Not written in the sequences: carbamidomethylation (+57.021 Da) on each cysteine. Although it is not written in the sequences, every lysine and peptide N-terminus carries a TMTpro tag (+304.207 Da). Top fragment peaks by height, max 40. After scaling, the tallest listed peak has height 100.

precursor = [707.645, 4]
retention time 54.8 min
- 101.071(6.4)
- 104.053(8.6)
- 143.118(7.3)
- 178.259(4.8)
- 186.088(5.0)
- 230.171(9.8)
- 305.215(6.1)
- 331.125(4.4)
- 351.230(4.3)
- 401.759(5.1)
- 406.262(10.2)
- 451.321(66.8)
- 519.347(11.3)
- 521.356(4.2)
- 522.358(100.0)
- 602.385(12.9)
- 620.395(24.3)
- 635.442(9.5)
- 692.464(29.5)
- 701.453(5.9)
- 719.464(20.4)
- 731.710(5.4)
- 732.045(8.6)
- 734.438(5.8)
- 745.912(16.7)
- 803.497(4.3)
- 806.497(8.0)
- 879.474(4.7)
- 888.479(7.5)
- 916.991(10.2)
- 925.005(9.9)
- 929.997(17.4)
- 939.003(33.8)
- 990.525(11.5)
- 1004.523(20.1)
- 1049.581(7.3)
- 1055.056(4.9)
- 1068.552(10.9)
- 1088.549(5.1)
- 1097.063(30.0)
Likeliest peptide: TITVSQDEGVRPSTTMQGLAK (confidence 0.99)
PTMs: only the fixed ones; Elemental formula: C108[13C]14H209N29[15N]4O40S; Monoisotopic mass: 2826.5406 Da; Share of listed intensity explained: 85%; Bond coverage: 14 of 20; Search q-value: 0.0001
Annotation:
101.07: imm(Q)
104.05: imm(M)
186.09: internal QG
305.22: intact tag
331.13: internal SQD
406.26: b1
451.32: y1
519.35: b2
522.36: y2
602.39: b3-H2O
620.40: b3
635.44: y3
692.46: y4
701.45: b4-H2O
719.46: b4
745.91: b11^2
803.50: y5-NH3
806.50: b5
879.47: b14-H2O^2
888.48: b14^2
930.00: b15-H2O^2
939.00: b15^2
1004.52: b16^2
1049.58: b7
1055.06: y17^2
1068.55: b17^2
1088.55: b18-NH3^2
1097.06: b18^2

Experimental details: The origin of the sample is Mus musculus. Heart tissue was minced, homogenized and lysed in 9 M urea, 50 mM Tris pH 8 with phosphatase and protease inhibitors. LC-MS/MS was run on an Orbitrap Fusion Lumos. Protease used: trypsin. For these measurements the instrument was Orbitrap Fusion Lumos and fragmentation was done by HCD.